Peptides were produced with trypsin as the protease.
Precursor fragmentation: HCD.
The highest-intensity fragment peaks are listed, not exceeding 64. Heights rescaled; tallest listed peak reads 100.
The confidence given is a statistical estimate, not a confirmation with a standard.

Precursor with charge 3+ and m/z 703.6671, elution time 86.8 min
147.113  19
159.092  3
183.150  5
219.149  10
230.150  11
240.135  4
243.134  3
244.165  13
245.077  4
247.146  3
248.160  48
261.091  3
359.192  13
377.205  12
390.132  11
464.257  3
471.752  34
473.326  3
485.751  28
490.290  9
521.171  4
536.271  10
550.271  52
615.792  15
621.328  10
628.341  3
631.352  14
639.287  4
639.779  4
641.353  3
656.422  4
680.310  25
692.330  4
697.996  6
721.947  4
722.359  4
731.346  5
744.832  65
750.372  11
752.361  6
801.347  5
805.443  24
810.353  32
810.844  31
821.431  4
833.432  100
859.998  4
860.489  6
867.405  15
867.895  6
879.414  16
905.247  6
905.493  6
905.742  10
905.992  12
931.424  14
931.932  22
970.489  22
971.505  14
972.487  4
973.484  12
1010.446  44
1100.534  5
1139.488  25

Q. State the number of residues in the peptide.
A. The peptide is 17 residues long.

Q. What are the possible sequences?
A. FVLRDAMHEMEEMIETK (99%)

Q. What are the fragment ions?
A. 147.113 y1, 248.160 y2, 377.205 y3, 490.290 y4, 621.328 y5, 750.372 y6, 879.414 y7, 1010.446 y8, 1139.488 y9, 931.932 y15^2, 247.146 b2, 631.352 b5, 833.432 b7, 970.489 b8, 485.751 b8^2, 550.271 b9^2, 615.792 b10^2, 680.310 b11^2, 744.832 b12^2, 810.353 b13^2, 931.424 b15^2, 230.150 y2-H2O, 359.192 y3-H2O, 801.347 b13-H2O^2, 219.149 a2, 805.443 a7, 697.996 precursor-NH3^3, 243.134 int IE, 261.091 int EM, 390.132 int EME, 521.171 int MEEM

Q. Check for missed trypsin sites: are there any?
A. After R4; 1 in total.

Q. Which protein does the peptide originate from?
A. Nucleolar protein 14 (NOP14, P78316), residues 519 to 535.